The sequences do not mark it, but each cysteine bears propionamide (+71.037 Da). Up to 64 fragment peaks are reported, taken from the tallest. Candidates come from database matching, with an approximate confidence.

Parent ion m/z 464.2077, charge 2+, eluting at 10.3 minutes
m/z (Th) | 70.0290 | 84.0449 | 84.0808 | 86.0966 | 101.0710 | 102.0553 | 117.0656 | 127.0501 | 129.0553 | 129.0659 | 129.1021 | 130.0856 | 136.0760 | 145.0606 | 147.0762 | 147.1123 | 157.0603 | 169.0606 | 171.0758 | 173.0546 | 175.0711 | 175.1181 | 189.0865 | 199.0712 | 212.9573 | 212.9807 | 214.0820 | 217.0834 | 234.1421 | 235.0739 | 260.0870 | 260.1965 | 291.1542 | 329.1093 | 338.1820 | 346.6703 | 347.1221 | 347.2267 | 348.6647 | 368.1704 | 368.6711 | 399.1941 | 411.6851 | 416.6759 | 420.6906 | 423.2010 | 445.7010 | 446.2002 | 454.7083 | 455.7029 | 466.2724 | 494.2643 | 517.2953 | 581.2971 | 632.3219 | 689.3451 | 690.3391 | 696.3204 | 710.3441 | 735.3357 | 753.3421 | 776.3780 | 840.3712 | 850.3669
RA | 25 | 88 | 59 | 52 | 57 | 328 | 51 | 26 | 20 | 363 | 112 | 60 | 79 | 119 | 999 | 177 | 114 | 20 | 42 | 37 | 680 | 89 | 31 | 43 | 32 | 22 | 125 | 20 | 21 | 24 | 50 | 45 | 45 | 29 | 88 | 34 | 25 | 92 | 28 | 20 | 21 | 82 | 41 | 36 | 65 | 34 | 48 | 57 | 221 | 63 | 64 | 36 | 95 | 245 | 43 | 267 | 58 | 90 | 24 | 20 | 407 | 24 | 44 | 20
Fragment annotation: a(2) (147.0762), b(2) (175.0711), y(7) (753.3421), y(7)-CH4SO (689.3451), y(5) (581.2971), y(1) (147.1123), b(3)-H2O (214.0820), SG internal (145.0606), b(2)-H2O (157.0603), y(1)-H2O (129.1021), y(5)-CH4SO (517.2953), y(3) (347.2267), y(6) (696.3204), y(8)^2 (420.6906), y(1)-NH3 (130.0856), imm(K-NH3) (84.0808), imm(L/I) (86.0966), SG-CO internal (117.0656), SGD internal (260.0870), y(2) (260.1965), y(5)^2 (291.1542), y(8) (840.3712), y(6)-CH4SO (632.3219), y(8)-H2O^2 (411.6851), GD internal (173.0546), y(4) (494.2643), b(4)-H2O (329.1093), y(6)^2 (348.6647), SG-H2O internal (127.0501), b(4) (347.1221), SM(+15.99) internal (235.0739), y(8)-CH4SO (776.3780), y(7)-H2O (735.3357), y(7)-H2O^2 (368.1704)
Top candidate: SSGDSM(+15.99)SLK (firm, 99%)
Elemental formula: C35H62N10O17S
Theoretical neutral mass: 926.4015 Da
Intensity explained: 67%
Bonds covered: 8 of 8

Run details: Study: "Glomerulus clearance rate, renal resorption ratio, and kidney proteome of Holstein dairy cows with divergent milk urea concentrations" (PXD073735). Sample source (organism): Bos taurus. Digestion of the proteins employed trypsin. Instrument | Q Exactive HF.